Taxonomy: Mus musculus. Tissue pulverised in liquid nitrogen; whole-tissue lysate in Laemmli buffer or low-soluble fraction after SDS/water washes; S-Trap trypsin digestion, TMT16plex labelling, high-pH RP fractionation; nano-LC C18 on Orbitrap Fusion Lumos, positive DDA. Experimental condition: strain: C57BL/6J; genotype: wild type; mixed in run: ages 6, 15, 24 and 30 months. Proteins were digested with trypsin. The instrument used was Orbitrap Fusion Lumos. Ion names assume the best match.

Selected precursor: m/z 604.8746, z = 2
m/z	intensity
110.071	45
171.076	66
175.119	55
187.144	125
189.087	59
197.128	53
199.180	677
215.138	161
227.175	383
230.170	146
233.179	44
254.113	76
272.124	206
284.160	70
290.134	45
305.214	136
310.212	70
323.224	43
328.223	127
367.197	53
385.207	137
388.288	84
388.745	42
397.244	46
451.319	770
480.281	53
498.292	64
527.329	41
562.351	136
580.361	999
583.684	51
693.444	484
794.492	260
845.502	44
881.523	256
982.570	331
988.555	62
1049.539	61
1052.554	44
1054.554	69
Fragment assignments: int TS-H2O = 171.076, int IT-CO = 187.144, int TS = 189.087, int IT-H2O = 197.128, a2+ = 199.180, int IT = 215.138, b2+ = 227.175, int TST-H2O = 272.124, int TST = 290.134, cleaved tag = 305.214, b3-H2O+ = 310.212, b3+ = 328.223, y4-H2O++ = 388.745, b4-H2O+ = 397.244, y1+ = 451.319, b5-H2O+ = 498.292, y2-H2O+ = 562.351, y2+ = 580.361, y3+ = 693.444, y4+ = 794.492, y5+ = 881.523, y6+ = 982.570
Best candidate: IITSTLEK(+304.21) (0.99)
Modified residues: a TMTpro tag on K8
Formula: C48[13C]7H98N10[15N]2O17
Calculated mass: 1207.7348 Da
Precursor error: -0.2 ppm
Explained intensity: 82%
Cleavages seen: 6 of 7
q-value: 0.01
Source protein: Peroxisomal bifunctional enzyme (Ehhadh, Q9DBM2)
Protein positions: 337-344
Residues whose order the peaks leave open: none